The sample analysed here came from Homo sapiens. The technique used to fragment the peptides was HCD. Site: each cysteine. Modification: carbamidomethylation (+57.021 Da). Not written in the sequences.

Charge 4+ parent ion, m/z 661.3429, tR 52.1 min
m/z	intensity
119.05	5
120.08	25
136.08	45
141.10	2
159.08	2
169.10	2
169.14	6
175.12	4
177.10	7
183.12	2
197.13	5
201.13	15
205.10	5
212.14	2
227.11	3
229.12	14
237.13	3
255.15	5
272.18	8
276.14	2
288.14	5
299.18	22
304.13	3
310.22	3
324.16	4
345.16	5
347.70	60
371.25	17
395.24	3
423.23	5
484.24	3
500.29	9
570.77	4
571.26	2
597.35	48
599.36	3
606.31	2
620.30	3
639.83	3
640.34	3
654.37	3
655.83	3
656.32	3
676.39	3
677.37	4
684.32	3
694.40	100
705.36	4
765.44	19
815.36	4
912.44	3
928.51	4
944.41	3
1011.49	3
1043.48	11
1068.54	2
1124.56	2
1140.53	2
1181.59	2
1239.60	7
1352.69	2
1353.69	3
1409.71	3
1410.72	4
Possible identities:
#1 VKLN[Deamidated]DGHFMPVLGFGTYAPPEVPR - 90%
Calculated monoisotopic mass: 2641.3363 Da
Mass error: +2.3 ppm
Matched intensity: 70%
Bond coverage: 11 of 23
From protein: Aldo-keto reductase family 1 member C3 (AKR1C3, P42330)
Protein positions: 8-31
Observed mass: 2641.342 Da
Order not shown by the fragments: V1-M9, F14-A18
Peaks accounted for: {"F immonium": 120.08, "Y immonium": 136.08, "internal AP-CO": 141.10, "internal AP": 169.10, "y1": 175.12, "y2-NH3": 255.15, "y2": 272.18, "y5 2+": 299.18, "y6 2+": 347.70, "y3": 371.25, "y4": 500.29, "b10 2+": 570.77, "y5": 597.35, "b11 2+": 620.30, "y6-NH3": 677.37, "y6": 694.40, "b13 2+": 705.36, "b9": 1043.48, "y10-H2O": 1068.54, "b10": 1140.53, "b11": 1239.60, "b12": 1352.69, "b12 13C": 1353.69, "b13": 1409.71, "b13 13C": 1410.72}